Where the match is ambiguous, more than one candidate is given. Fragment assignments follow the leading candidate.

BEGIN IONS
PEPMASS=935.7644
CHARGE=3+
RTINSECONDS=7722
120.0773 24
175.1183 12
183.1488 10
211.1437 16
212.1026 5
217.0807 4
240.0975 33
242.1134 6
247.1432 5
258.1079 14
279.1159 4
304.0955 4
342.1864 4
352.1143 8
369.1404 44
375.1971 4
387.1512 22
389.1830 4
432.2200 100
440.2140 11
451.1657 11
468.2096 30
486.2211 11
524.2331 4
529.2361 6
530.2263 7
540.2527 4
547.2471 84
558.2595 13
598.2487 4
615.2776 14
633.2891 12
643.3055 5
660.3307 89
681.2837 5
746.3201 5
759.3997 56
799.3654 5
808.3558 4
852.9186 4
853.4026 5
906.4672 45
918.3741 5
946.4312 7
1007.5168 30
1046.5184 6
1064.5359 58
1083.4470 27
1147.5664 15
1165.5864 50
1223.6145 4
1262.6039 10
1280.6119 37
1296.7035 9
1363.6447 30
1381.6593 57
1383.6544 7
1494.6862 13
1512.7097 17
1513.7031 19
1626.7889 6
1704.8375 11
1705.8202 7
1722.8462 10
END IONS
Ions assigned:
432.2200  y4
660.3307  y6
547.2471  y5
1064.5359  y10
1381.6593  y13
759.3997  y7
1165.5864  y11
906.4672  y8
369.1404  b3-18
1280.6119  y12
240.0975  b2-18
1363.6447  y13-18
468.2096  b4-18
1007.5168  y9
1083.4470  b9
387.1512  b3
1513.7031  y14 M+1
1512.7097  y14
211.1437  internal-PL
1147.5664  y11-18
615.2776  b5-18
258.1079  b2
558.2595  internal-PLMTD
1494.6862  y14-18
175.1183  y1
633.2891  b5
1704.8375  y16-18
486.2211  b4
451.1657  internal-FMGD
1262.6039  y12-18
183.1488  internal-PL-28
1722.8462  y16
1705.8202  y16-17
530.2263  y5-17
1046.5184  y10-18
529.2361  y5-18
746.3201  b6-18
643.3055  y6-17
247.1432  internal-VF
918.3741  b8-18
853.4026  y16-17(2+)
342.1864  internal-PLM
375.1971  y3
852.9186  y16-18(2+)
217.0807  internal-TD
304.0955  internal-MGD
279.1159  internal-FM
Top candidate: EQEVFMGDFPLMTDTGTFVIN[+0.9840]GAER
Probability: 0.99
Modified residues: deamidation on N21
Molecular formula: C123H185N29O42S2
Theoretical neutral mass: 2804.2673 Da
Explained intensity: 90%
Cleavages seen: 18 of 24
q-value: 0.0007
Precursor neutral mass: 2804.271 Da
Residues whose order the peaks leave open: E1-Q2, M6-F9, P10-L11, A23-E24

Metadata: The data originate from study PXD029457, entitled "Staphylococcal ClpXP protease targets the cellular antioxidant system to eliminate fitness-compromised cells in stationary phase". Derived from Staphylococcus aureus. 100 µg protein reduced (DTT), alkylated (iodoacetamide), trypsin digested, C18 cleaned; 500 ng on 50 cm PepMap C18 nanoLC, 155 min gradient; Orbitrap Fusion Lumos DDA, HCD, MS1 120k, MS2 30k. Protease used: trypsin. Note that the instrument was Orbitrap Fusion Lumos.